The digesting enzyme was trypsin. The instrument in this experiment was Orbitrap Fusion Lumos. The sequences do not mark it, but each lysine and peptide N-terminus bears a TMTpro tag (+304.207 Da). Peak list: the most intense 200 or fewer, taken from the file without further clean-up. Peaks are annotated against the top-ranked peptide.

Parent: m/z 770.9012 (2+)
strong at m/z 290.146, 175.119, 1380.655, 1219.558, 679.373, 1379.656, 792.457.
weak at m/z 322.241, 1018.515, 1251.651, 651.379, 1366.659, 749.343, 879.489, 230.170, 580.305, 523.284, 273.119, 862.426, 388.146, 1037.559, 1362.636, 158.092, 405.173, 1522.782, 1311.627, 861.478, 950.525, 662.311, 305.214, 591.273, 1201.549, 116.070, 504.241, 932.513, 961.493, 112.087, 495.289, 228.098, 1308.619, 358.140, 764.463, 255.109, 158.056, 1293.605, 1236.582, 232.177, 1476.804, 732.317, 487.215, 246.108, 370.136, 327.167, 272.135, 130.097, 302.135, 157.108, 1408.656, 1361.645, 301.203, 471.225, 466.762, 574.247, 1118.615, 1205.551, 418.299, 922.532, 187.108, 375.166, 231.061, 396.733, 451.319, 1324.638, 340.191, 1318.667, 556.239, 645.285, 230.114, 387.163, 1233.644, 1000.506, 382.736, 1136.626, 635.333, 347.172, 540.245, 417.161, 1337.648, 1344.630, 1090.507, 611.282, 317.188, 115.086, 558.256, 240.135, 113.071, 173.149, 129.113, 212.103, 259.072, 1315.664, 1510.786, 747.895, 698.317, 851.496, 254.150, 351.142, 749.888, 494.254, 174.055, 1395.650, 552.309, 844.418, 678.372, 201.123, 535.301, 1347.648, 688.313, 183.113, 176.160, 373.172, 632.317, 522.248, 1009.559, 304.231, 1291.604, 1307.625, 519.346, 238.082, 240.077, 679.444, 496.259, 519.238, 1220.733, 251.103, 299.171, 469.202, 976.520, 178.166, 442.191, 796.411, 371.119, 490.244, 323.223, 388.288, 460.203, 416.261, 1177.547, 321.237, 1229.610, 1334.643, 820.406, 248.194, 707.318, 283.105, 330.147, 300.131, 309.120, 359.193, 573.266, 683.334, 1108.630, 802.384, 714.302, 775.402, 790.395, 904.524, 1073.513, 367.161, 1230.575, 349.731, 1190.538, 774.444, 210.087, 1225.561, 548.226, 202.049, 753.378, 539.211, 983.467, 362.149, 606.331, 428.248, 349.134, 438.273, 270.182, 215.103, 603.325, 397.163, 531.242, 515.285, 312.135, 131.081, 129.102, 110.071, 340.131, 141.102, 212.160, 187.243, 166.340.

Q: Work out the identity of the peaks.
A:
  175.12 y(1)
  290.15 y(2)
  405.17 y(3)
  504.24 y(4)
  591.27 y(5)
  662.31 y(6)
  749.34 y(7)
  862.43 y(8)
  961.49 y(9)
  1018.52 y(10)
  523.28 b(1)
  580.31 b(2)
  679.37 b(3)
  792.46 b(4)
  879.49 b(5)
  950.53 b(6)
  1037.56 b(7)
  1136.63 b(8)
  1251.65 b(9)
  157.11 y(1)-H2O
  158.09 y(1)-NH3
  272.14 y(2)-H2O
  273.12 y(2)-NH3
  387.16 y(3)-H2O
  388.15 y(3)-NH3
  487.22 y(4)-NH3
  573.27 y(5)-H2O
  574.25 y(5)-NH3
  645.29 y(6)-NH3
  732.32 y(7)-NH3
  844.42 y(8)-H2O
  1000.51 y(10)-H2O
  774.44 b(4)-H2O
  861.48 b(5)-H2O
  932.51 b(6)-H2O
  1118.62 b(8)-H2O
  1233.64 b(9)-H2O
  495.29 a(1)
  552.31 a(2)
  651.38 a(3)
  764.46 a(4)
  851.50 a(5)
  922.53 a(6)
  1009.56 a(7)
  1108.63 a(8)
  183.11 internal-IS-H2O
  187.11 internal-SV
  201.12 internal-IS
  215.10 internal-VD
  228.10 internal-SAS-H2O
  231.06 internal-DD
  246.11 internal-SAS
  270.18 internal-GVI
  302.14 internal-SVD
  359.19 internal-ISAS
  373.17 internal-ASVD
  417.16 internal-SVDD
  112.09 Imm-R-NH3
  129.11 Imm-R
  305.21 intact tag

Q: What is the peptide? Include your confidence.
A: W(+31.99)GVISASVDDR, probability 0.90